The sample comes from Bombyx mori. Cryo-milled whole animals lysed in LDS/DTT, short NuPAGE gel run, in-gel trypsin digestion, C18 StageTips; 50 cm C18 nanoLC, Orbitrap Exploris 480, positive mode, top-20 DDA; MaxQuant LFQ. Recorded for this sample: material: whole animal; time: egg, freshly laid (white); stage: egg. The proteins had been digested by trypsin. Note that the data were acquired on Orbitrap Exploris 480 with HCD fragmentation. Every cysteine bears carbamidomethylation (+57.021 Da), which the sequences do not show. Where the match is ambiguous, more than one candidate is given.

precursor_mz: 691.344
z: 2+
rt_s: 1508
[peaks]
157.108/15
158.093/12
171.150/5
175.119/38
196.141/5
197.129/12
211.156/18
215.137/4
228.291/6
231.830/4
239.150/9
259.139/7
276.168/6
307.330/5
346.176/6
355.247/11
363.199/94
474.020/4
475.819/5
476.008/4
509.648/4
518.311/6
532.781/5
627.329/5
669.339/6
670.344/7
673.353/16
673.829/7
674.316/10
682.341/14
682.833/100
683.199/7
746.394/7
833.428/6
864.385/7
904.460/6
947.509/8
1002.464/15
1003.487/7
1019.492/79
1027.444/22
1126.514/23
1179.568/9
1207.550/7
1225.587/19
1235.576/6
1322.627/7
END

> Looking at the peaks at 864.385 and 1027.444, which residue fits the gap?
A difference of 163.059 is observed; it matches tyrosine (Y), residue mass 163.063.

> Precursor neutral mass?
The value is 1380.673 Da, the product of (m/z − 1.00728) and 2.

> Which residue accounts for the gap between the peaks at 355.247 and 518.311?
The gap comes to 163.064. The residue that fits is tyrosine (Y), residue mass 163.063.

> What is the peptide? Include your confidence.
RVVYGGNSADSTR
Assignment confidence: firm

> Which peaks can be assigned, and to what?
157.108 y1-H2O | 158.093 y1-NH3 | 175.119 y1 | 239.150 b2-NH3 | 259.139 y2-NH3 | 276.168 y2 | 346.176 y3-NH3 | 355.247 b3 | 363.199 y3 | 518.311 b4 | 682.341 parent-H2O 2+ | 682.833 parent-NH3 2+ | 746.394 b7 | 833.428 b8 | 864.385 y9 | 904.460 b9 | 1002.464 b10-NH3 | 1019.492 b10 | 1027.444 y10 | 1126.514 y11 | 1225.587 y12

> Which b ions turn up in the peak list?
b3, b4, b7, b8, b9 and b10.

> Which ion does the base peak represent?
The m/z 682.833 peak is parent-NH3 2+, meaning the whole peptide after loss of ammonia.

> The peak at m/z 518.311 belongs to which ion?
Identity of m/z 518.311: b4 - the first 4 residues (RVVY), charge 1+.